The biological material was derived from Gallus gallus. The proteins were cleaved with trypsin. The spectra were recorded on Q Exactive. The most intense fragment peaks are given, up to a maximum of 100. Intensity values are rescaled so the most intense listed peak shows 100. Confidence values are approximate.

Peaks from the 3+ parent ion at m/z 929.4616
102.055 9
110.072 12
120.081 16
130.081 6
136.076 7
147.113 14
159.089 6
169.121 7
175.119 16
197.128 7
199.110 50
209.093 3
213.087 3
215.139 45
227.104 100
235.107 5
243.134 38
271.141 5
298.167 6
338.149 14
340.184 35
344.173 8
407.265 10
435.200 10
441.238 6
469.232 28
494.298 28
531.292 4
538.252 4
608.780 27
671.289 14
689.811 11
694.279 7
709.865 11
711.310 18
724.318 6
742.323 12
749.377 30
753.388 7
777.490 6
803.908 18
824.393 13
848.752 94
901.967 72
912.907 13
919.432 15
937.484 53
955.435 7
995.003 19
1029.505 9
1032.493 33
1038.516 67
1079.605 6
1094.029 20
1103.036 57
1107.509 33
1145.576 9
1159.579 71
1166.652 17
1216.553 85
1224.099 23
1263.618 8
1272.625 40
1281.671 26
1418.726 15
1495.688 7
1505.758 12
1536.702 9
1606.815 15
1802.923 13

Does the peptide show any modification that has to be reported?
None to report.

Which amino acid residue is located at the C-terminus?
That is lysine (K).

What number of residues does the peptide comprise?
26 amino acid residues.

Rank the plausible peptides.
* IEPELESDAPVTSHDSSTNGLISFIK (almost certain)

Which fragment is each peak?
* 102.055 = imm. E
* 110.072 = imm. H
* 120.081 = imm. F
* 147.113 = y1
* 197.128 = int PV
* 199.110 = int EP-28
* 209.093 = int EP-18
* 215.139 = a2
* 227.104 = int EP
* 235.107 = int SF
* 243.134 = b2
* 340.184 = b3
* 407.265 = y3
* 469.232 = b4
* 494.298 = y4
* 671.289 = int PELESD
* 709.865 = y13^2
* 753.388 = y14^2
* 777.490 = y7
* 803.908 = y15^2
* 848.752 = y24^3
* 901.967 = y17^2
* 937.484 = y18^2
* 995.003 = y19^2
* 1029.505 = y20-18^2
* 1038.516 = y20^2
* 1079.605 = y10
* 1094.029 = y21-18^2
* 1103.036 = y21^2
* 1159.579 = y22^2
* 1166.652 = y11
* 1224.099 = y23^2
* 1263.618 = b12-18
* 1272.625 = y24^2
* 1281.671 = y12
* 1418.726 = y13
* 1505.758 = y14
* 1606.815 = y15
* 1802.923 = y17
Probably mixed in: YRDFEIPADMTGVWR/2 at m/z 928.45, with y1 175.119, b3 435.200, b5 711.310, y6 749.377, b6 824.393, y9 1032.493, b9 1107.509, y10 1145.576, b13 1495.688